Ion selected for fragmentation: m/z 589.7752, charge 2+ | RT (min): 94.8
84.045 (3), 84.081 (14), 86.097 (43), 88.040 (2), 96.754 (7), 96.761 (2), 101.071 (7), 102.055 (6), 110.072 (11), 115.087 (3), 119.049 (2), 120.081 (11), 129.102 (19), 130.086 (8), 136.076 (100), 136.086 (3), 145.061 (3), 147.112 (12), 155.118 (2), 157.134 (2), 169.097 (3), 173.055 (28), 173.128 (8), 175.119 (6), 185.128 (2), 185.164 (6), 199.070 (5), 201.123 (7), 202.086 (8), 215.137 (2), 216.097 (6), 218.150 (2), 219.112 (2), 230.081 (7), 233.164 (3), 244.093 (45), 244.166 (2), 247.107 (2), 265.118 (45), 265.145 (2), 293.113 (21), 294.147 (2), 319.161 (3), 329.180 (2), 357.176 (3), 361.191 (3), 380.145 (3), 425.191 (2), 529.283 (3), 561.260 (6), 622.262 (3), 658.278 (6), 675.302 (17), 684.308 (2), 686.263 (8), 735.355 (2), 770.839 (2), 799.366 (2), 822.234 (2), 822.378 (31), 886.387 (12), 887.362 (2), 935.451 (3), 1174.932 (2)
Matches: {"DGALFNGNAGDK": "near certain"}
Modified residues: none
Theoretical neutral mass: 1177.5364 Da
Share of listed intensity explained: 45%
Backbone bonds with an ion: 7 of 11
Source protein: Phosphotransferase (TRIADDRAFT_50939, B3S8Y6)
Residues: 269-280
Observed mass: 1177.536 Da
Ions assigned:
147.112 y(1)+ +K
319.161 y(3)+ +GD
561.260 y(6)+ +GNA
822.378 y(8)+ +FN
935.451 y(9)+ +L
173.055 b(2)+ +DG
244.093 b(3)+ +A
357.176 b(4)+ +L
675.302 b(7)+ +FNG
129.102 y(1)-H2O+
130.086 y(1)-NH3+
658.278 b(7)-NH3+
88.040 a(1)+
145.061 a(2)+
216.097 a(3)+
329.180 a(4)+
84.081 Imm-K-NH3
86.097 Imm-L/I
120.081 Imm-F
Likely also present: YESLC(cam)TMM(ox)K [z=2] - b(2)+ 293.113, y(2)+ 294.147, b(3)+ 380.145, y(3)+ 425.191, y(5)+ 686.263, y(7)+ 886.387

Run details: The sample was sourced from Trichoplax sp. H2. Sample conditions: material: whole animals. Peptides were generated by digestion with trypsin. The mass spectrometer used was Q Exactive, with HCD as the fragmentation method.